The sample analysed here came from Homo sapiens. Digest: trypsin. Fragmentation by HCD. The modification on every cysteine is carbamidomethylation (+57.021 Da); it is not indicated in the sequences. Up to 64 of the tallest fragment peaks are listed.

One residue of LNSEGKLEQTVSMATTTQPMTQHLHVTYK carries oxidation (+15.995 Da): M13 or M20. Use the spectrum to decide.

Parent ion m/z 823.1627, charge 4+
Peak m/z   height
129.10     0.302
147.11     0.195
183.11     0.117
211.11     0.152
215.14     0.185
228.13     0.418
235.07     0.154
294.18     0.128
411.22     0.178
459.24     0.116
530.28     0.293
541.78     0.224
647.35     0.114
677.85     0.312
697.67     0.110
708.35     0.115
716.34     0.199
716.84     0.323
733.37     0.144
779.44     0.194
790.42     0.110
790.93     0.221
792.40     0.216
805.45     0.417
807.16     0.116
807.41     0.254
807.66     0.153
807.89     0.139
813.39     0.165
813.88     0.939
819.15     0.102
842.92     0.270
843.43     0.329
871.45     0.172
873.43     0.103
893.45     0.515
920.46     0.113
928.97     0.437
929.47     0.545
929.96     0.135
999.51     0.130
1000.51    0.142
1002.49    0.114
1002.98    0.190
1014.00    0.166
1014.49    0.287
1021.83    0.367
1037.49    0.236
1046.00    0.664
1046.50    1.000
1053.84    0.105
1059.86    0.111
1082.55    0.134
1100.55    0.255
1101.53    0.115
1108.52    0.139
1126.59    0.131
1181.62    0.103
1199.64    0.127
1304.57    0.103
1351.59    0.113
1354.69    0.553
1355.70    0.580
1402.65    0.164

Checked against y15++ at 893.45, y16++ at 928.97 and y11 at 1354.69: M13 fits, no fit for M20. M13 bears the modification, and the peptide is LNSEGKLEQTVSM(+15.99)ATTTQPMTQHLHVTYK.

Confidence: confident
Annotation:
y1 147.11
y3 411.22
y5 647.35
y9 1126.59
y11 1354.69
y11++ 677.85
y13++ 792.40
y14++ 842.92
y15++ 893.45
y16++ 928.97
y17++ 1002.49
y18++ 1046.00
y18+++ 697.67
b2 228.13
b8 871.45
b9 999.51
b10 1100.55
b11 1199.64
y1-H2O 129.10
y12-NH3++ 733.37
y16-NH3++ 920.46
y18-CH4SO++ 1014.00
y18-NH3++ 1037.49
b2-NH3 211.11
b10-H2O 1082.55
b10-H2O++ 541.78
b11-H2O 1181.62
b13-H2O++ 708.35
parent-CH4SO++++ 807.16
parent-CH4SO++++ isotope 807.41
parent-CH4SO++++ 2nd isotope 807.66
y14++ isotope 843.43
y16++ isotope 929.47
y17++ isotope 1002.98
y18-CH4SO++ isotope 1014.49
y18++ isotope 1046.50
y11 isotope 1355.70